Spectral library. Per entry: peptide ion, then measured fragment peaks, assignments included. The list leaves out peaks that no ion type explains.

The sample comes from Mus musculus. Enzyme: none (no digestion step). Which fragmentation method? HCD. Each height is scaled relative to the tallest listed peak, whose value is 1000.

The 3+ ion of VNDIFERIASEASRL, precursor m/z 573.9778
m/z 120.081 (I 186) imm F
m/z 186.124 (I 81) a2
m/z 197.093 (I 136) b2-NH3
m/z 214.119 (I 224) b2
m/z 329.146 (I 301) b3
m/z 446.273 (I 87) y4
m/z 501.790 (I 99) y9++
m/z 566.311 (I 164) y10++
m/z 639.846 (I 1000) y11++
m/z 662.349 (I 163) y6
m/z 696.388 (I 369) y12++
m/z 733.386 (I 98) y7
m/z 753.901 (I 699) y13++
m/z 802.411 (I 82) y14-NH3++
m/z 810.923 (I 652) y14++
Conf.: high

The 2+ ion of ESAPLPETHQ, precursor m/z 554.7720
m/z 102.056 (I 132) a1
m/z 110.072 (I 150) imm H
m/z 130.050 (I 131) y1-NH3
m/z 147.077 (I 190) y1
m/z 169.098 (I 86) internal AP
m/z 183.150 (I 362) internal PL-CO
m/z 199.072 (I 300) b2-H2O
m/z 211.145 (I 253) internal PL
m/z 217.082 (I 99) b2
m/z 270.109 (I 155) b3-H2O
m/z 284.136 (I 147) y2
m/z 306.144 (I 129) y5++
m/z 367.162 (I 168) b4-H2O
m/z 385.184 (I 111) y3
m/z 411.212 (I 174) y7++
m/z 465.211 (I 82) internal PETH
m/z 611.280 (I 1000) y5
m/z 821.417 (I 337) y7
Conf.: high

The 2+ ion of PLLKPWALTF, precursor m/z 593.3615
m/z 120.081 (I 717) imm F
m/z 166.087 (I 841) y1
m/z 183.150 (I 982) a2
m/z 187.145 (I 129) internal LT-CO
m/z 211.145 (I 783) b2
m/z 215.140 (I 168) internal LT
m/z 242.187 (I 163) internal LK
m/z 249.124 (I 180) y2-H2O
m/z 267.135 (I 1000) y2
m/z 284.140 (I 189) internal PW
m/z 324.229 (I 243) b3
m/z 355.177 (I 352) internal PWA
m/z 403.751 (I 126) b7++
m/z 452.325 (I 146) b4
m/z 460.293 (I 105) b8++
m/z 468.262 (I 193) internal PWAL
m/z 806.495 (I 219) b7
m/z 919.579 (I 237) b8
Conf.: high